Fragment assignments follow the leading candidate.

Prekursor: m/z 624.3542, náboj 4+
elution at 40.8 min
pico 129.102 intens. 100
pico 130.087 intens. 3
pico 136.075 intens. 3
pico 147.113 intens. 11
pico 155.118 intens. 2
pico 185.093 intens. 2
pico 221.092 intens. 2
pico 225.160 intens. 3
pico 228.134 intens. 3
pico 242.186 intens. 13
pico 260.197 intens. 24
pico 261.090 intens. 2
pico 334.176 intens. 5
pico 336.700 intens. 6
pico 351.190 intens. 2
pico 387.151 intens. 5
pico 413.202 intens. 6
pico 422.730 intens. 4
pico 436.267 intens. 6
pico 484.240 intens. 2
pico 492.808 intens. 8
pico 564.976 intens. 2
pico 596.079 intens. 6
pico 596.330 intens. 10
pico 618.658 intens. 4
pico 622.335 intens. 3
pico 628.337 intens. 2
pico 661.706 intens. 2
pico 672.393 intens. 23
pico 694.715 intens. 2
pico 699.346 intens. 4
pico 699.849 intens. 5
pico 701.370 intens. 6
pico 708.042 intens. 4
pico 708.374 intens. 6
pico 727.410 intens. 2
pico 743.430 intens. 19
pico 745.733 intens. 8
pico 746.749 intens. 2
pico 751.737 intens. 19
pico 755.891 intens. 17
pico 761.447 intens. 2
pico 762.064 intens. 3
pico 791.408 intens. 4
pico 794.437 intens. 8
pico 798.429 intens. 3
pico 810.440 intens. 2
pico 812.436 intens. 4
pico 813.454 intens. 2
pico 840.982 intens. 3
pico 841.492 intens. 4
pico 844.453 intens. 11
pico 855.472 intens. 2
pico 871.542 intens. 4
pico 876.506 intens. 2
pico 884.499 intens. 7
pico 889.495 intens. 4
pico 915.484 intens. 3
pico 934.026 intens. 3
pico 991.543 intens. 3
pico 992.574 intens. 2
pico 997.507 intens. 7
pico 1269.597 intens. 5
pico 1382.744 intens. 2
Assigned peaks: 147.113 [y(1)], 260.197 [y(2)], 672.393 [y(6)], 336.700 [y(6)++], 743.430 [y(7)], 436.267 [y(8)++], 492.808 [y(9)++], 840.982 [y(16)++], 884.499 [y(17)++], 934.026 [y(18)++], 991.543 [y(19)++], 751.737 [y(22)+++], 794.437 [y(23)+++], 596.079 [y(23)++++], 242.186 [b(2)], 755.891 [b(15)++], 812.436 [b(16)++], 745.733 [b(22)+++], 129.102 [y(1)-H2O], 130.087 [y(1)-NH3], 225.160 [b(2)-NH3], 185.093 [int. PS], 387.151 [int. GDVD], 413.202 [int. PSLD], 596.330 [y(23)++++ 13C]
ID: LKGDVDVSGPKLEGDIKAPSLDIK [fairly high, 90%]
Mods: none
Elemental formula: C110H188N28O37
Calculated mass: 2493.3690 Da
Mass error: +7.5 ppm
Share of listed intensity explained: 70%
Bond coverage: 12 of 23
From protein: Neuroblast differentiation-associated protein AHNAK (AHNAK, Q09666)
Species: Homo sapiens
Measured neutral mass: 2493.388 Da

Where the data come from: Sample source (organism): Homo sapiens. Proteolytic enzyme: trypsin. Precursor fragmentation: HCD.